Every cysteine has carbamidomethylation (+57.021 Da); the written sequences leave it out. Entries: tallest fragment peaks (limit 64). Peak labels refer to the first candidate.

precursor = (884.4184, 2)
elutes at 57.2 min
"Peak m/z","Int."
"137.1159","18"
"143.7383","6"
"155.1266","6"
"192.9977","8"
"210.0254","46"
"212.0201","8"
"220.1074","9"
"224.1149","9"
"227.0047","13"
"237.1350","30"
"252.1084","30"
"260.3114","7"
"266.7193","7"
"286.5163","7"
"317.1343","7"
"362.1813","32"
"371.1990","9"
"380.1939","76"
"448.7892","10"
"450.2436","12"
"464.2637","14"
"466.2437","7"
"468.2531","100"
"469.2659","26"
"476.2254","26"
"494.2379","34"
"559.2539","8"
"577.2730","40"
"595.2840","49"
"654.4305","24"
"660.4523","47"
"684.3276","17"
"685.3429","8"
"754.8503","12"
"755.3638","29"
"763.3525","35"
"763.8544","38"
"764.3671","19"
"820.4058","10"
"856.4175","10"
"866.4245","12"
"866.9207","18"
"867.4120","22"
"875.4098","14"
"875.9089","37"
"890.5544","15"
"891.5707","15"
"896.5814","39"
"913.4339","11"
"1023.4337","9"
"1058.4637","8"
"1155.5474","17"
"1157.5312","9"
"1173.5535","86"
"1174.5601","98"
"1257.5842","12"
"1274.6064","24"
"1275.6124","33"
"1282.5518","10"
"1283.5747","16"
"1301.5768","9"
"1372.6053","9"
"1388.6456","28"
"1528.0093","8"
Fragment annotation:
155.13: y1
371.20: y3
468.25: y4
684.33: y6
755.36: y7
856.42: y8
913.43: y9
1173.55: y11
1274.61: y12
1388.65: y13
763.35: y14++
380.19: b3
494.24: b4
595.28: b5
137.12: y1-H2O
450.24: y4-H2O
1155.55: y11-H2O
1257.58: y12-NH3
754.85: y14-NH3++
362.18: b3-H2O
476.23: b4-H2O
577.27: b5-H2O
1282.55: b12-H2O
1283.57: b12-NH3
466.24: a4
875.41: prec-H2O++
875.91: prec-NH3++
224.11: internal HN-CO
252.11: internal HN
763.85: y14++ isotope
1174.56: y11 isotope
1275.61: y12 isotope
Call: ELHNTPYGTASEPSEK(+8), 0.99
Formula: C69[13C]6H114N18[15N]2O29 | Matched intensity: 67% | Source protein: BTB/POZ domain-containing protein KCTD5 (KCTD5, Q9NXV2) | Taxon: Homo sapiens | Neutral mass: 1766.822 Da | Order not shown by the fragments: E1-L2, P6-Y7, S11-E12, S14-E15

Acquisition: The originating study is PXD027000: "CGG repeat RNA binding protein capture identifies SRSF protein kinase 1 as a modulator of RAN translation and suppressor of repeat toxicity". The sample was obtained from Homo sapiens. Sample conditions: strain: HEK293T; material: cells; extract: FLAG pull-down of PP7-tagged RNA. The peptides result from digestion with trypsin. Spectra were recorded on Orbitrap Fusion using HCD fragmentation.